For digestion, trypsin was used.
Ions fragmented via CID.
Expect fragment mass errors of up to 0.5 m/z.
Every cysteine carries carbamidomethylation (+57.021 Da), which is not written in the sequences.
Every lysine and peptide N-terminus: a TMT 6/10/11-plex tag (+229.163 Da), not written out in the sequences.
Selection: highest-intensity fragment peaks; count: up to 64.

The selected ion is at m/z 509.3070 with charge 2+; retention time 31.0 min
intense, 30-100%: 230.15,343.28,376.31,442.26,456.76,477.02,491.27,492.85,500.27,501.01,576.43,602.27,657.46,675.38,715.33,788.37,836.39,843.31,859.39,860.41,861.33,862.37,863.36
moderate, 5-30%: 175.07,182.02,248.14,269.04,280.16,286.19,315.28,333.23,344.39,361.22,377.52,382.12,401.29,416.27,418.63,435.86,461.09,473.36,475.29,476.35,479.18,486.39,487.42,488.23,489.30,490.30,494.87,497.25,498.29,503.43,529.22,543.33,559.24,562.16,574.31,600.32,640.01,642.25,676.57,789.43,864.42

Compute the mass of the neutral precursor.
Take the m/z, subtract 1.00728, multiply what remains by 2, and you get 1016.599 Da.

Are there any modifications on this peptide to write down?
No modifications to list.

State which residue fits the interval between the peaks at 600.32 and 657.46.
They sit 57.14 apart, and that matches glycine (G) (residue mass 57.02).

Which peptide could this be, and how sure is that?
1. MGALLQR	confident

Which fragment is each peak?
y_1 at 175.07, y_2-17 at 286.19, a_1 at 333.23, b_1 at 361.22, y_3 at 416.27, b_3 at 489.30, prec-18(2+) at 500.27, y_4 at 529.22, y_5 at 600.32, b_4 at 602.27, y_6 at 657.46, b_5 at 715.33, b_6 at 843.31